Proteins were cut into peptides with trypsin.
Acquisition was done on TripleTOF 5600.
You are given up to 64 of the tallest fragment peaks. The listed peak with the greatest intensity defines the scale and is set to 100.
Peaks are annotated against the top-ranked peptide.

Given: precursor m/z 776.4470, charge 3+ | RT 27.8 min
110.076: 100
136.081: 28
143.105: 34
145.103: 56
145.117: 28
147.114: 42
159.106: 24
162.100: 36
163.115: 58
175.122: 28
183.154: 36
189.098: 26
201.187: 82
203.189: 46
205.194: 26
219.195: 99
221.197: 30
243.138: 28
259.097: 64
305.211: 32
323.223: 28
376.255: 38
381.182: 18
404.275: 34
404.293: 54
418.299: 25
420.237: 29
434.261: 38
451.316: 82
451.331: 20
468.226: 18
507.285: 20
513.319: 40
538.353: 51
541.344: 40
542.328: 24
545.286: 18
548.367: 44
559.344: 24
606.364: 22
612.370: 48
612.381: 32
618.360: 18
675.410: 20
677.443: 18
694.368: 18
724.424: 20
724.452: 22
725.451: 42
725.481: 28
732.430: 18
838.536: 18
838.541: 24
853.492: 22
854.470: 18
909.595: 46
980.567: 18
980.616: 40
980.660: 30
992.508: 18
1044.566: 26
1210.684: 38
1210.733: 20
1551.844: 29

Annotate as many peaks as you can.
y1 +K[iTRAQ8plex] 451.316, y2 +S 538.353, y4 +SV 724.452, y5 +E 853.492, y8 +PLF 1210.684, b1 +[iTRAQ8plex]-V 404.275, b2 +H 541.344, b3 +A 612.381, b4 +I 725.451, b5 +L 838.541, b6 +A 909.595, b7 +A 980.616, b8^2+ +H 559.344, intact tag 305.211

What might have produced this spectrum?
[iTRAQ8plex]-VHAILAAHPLFESVSK[iTRAQ8plex]
Match confidence: near certain
Could also be: n/a

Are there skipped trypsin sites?
No missed sites.

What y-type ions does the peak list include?
y1, y2, y4, y5 and y8.

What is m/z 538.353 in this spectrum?
What appears at m/z 538.353 is y2, namely the last 2 residues (SK), charge 1+.

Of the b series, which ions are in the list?
b1, b2, b3, b4, b5, b6, b7 and b8.